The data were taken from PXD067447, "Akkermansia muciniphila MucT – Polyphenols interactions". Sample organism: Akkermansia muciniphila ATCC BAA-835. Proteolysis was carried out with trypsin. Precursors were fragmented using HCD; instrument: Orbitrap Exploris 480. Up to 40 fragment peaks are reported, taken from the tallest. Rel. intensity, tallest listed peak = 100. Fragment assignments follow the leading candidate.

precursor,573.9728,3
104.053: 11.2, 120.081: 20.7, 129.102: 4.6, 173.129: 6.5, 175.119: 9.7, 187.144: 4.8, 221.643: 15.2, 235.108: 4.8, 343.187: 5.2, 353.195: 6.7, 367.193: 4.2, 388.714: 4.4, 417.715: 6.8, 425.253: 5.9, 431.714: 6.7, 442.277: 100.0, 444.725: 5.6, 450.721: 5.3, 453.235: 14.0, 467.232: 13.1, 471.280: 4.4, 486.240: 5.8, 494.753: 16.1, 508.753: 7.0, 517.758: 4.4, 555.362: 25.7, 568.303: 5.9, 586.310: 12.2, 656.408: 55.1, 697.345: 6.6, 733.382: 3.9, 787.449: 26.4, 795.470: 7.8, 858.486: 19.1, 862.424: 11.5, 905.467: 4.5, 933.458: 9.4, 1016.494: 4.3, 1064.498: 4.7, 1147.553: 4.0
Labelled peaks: [(175.119, "y1"), (442.277, "y4"), (221.643, "y4^2"), (555.362, "y5"), (656.408, "y6"), (787.449, "y7"), (858.486, "y8"), (343.187, "b2"), (471.280, "b3"), (586.310, "b4"), (733.382, "b5"), (367.193, "b5^2"), (862.424, "b6"), (431.714, "b6^2"), (933.458, "b7"), (467.232, "b7^2"), (1064.498, "b8"), (425.253, "y4-NH3"), (905.467, "a7"), (104.053, "imm M"), (120.081, "imm F")]
ID: RWKDFEAMTLPVAR
Confidence: 99%
Modifications: none
Chemical formula: C78H122N22O20S
Calculated monoisotopic mass: 1718.8926 Da
Precursor mass error: +2.3 ppm
Matched intensity: 75%
Bond coverage: 10 of 13
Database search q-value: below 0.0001
Source protein: Adenylate kinase (adk, B2UQN1)
Protein's organism: Akkermansia muciniphila
Order taken from the database: R1-W2, P11-A13